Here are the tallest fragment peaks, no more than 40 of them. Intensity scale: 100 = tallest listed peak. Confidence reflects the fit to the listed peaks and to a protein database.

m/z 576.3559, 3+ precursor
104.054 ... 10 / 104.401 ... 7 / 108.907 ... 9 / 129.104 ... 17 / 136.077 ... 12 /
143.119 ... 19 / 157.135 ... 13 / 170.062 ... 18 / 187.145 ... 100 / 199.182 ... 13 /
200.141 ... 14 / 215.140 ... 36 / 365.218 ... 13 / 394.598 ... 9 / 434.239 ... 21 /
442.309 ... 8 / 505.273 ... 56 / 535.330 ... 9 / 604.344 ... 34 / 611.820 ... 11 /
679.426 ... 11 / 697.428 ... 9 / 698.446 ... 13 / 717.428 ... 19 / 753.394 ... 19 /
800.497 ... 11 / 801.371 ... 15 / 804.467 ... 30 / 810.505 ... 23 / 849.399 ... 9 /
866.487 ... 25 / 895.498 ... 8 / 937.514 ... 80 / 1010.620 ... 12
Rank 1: KTVLPASLLSLVAATSR
Confidence: 0.99
Next best: n/a
Calculated monoisotopic mass: 1726.0353 Da
Mass error: +6.1 ppm
Intensity explained: 31%
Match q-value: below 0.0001
Source protein: Formate dehydrogenase accessory protein FdhE (C3Y92_09230, A0A4P6HKE5)
Location: 22-38
Fragment matches: y4 = 434.24, y5 = 505.27, y6 = 604.34, y7 = 717.43, y8 = 804.47, b4 = 442.31, b7 = 697.43, b8 = 810.51, b10 = 1010.62, b7-18 = 679.43

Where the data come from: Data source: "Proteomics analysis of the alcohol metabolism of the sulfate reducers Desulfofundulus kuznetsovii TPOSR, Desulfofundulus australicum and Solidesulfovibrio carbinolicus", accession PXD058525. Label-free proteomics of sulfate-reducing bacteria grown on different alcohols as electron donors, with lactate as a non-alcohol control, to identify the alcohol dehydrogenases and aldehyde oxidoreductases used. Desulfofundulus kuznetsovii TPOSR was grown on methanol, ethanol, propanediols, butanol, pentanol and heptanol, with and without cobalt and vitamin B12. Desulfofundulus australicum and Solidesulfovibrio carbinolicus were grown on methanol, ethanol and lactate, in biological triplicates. Sample details: material: cells; genotype: wild type; treatment: electron donor: ethanol; dose: 20 mM; medium: sulfate basal medium with cobalt and vitamin B12; time: mid-exponential phase. Peptides were produced with trypsin as the protease. The instrument was Orbitrap Exploris 480, and the fragmentation method was HCD.